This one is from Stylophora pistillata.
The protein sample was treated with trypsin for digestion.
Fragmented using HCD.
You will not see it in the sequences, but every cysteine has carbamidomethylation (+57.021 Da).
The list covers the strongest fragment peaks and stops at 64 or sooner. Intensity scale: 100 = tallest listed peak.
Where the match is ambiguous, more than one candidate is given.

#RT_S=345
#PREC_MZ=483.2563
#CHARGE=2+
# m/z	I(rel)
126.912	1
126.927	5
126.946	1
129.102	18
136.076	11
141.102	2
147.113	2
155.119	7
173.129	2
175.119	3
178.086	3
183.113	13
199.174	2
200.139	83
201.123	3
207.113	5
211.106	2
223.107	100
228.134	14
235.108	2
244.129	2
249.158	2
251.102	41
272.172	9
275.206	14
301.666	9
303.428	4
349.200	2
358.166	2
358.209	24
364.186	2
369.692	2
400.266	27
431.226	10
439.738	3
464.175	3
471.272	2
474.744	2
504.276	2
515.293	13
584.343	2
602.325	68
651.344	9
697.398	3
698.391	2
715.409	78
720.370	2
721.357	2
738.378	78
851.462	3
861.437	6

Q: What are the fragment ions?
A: y1 at 175.119; y2 at 272.172; y3 at 400.266; y4 at 515.293; y5 at 602.325; y5^2 at 301.666; y6 at 715.409; y6^2 at 358.209; y7^2 at 439.738; b2 at 251.102; b3 at 364.186; y6-18 at 697.398; y6-18^2 at 349.200; y7-17^2 at 431.226; a2 at 223.107; p-17^2 at 474.744; LS-28 internal at 173.129; LS-18 internal at 183.113; LS internal at 201.123; DK internal at 244.129; Imm-Y at 136.076

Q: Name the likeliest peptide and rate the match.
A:
#1 SYLSDKPR, 99%

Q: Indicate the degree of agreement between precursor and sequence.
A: Error +0.3 ppm vs. calculated m/z 483.2562.

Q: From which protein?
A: Uncharacterized protein (AWC38_SpisGene16623, A0A2B4RR00), residues 152 to 159.